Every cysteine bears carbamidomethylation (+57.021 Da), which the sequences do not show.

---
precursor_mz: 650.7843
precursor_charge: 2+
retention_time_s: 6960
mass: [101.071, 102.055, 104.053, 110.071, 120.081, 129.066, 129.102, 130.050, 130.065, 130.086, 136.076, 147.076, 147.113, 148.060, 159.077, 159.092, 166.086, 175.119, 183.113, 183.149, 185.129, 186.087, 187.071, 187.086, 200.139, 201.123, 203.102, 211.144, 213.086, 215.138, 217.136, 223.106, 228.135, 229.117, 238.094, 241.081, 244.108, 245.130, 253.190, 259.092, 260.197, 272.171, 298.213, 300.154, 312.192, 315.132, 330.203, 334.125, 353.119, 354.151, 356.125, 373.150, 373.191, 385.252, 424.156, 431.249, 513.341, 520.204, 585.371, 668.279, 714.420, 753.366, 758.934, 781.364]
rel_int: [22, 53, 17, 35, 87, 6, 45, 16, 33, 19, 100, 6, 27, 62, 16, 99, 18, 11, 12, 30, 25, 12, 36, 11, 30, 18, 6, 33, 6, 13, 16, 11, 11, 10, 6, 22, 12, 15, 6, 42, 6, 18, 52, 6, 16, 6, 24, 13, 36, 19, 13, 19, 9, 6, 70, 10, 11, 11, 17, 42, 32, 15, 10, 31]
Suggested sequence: [+43.0058]-GHDAPFIWGEE
Reliability: 90%
Mass error: +1.6 ppm
Protein match: Uncharacterized protein (NEMVEDRAFT_v1g114899, A7SE54)
Residues: 250-260
Residues the ladder does not order: G1-H2, P5-F6, G9-E10
Annotation: 102.055 imm E, 110.071 imm H, 120.081 imm F, 130.050 y1-H2O+, 148.060 y1+, 159.092 imm W, 238.094 b2+, 259.092 y2-H2O+, 334.125 y3+, 353.119 b3+, 373.150 int WGE, 424.156 b4+, 520.204 y4+, 668.279 b6+, 753.366 a7+, 781.364 b7+

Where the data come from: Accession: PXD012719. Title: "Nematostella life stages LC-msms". Sampled organism(s): Nematostella vectensis. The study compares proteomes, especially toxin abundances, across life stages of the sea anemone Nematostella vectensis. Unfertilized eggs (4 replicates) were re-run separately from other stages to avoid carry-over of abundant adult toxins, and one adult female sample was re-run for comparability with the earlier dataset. Proteins were cut into peptides with trypsin. The fragmentation method was HCD, and the measurements were made on Q Exactive.